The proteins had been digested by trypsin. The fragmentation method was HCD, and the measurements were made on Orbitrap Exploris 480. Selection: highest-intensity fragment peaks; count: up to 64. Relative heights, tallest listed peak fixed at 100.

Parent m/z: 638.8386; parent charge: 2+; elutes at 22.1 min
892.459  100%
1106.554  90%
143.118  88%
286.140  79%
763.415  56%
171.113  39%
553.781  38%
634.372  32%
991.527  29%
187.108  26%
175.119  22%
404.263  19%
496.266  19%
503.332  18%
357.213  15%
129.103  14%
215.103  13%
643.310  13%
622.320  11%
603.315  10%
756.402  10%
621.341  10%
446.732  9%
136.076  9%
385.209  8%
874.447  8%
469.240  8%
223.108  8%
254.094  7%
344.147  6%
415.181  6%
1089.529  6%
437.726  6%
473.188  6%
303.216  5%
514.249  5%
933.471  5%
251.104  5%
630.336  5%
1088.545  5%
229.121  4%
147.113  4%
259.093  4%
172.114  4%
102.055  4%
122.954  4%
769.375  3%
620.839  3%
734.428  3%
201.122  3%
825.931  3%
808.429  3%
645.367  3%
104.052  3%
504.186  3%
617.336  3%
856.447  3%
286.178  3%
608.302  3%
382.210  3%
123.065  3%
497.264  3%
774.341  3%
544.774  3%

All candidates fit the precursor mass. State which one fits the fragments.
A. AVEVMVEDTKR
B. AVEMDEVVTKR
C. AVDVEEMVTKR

AVDVEEMVTKR, listed as C. Matched b and y ion counts: 7 for A, 9 for B and 19 for C.

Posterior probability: 90%
Peak labels:
175.119 y1
303.216 y2
404.263 y3
503.332 y4
634.372 y5
763.415 y6
382.210 y6(2+)
892.459 y7
446.732 y7(2+)
991.527 y8
496.266 y8(2+)
1106.554 y9
553.781 y9(2+)
603.315 y10(2+)
171.113 b2
286.140 b3
385.209 b4
514.249 b5
774.341 b7
874.447 y7-H2O
437.726 y7-H2O(2+)
1088.545 y9-H2O
1089.529 y9-NH3
544.774 y9-H2O(2+)
143.118 a2
357.213 a4
187.108 int VD-CO
201.122 int VT
215.103 int VD
229.121 int VE
259.093 int EE
344.147 int DVE
473.188 int DVEE
102.055 imm. E
104.052 imm. M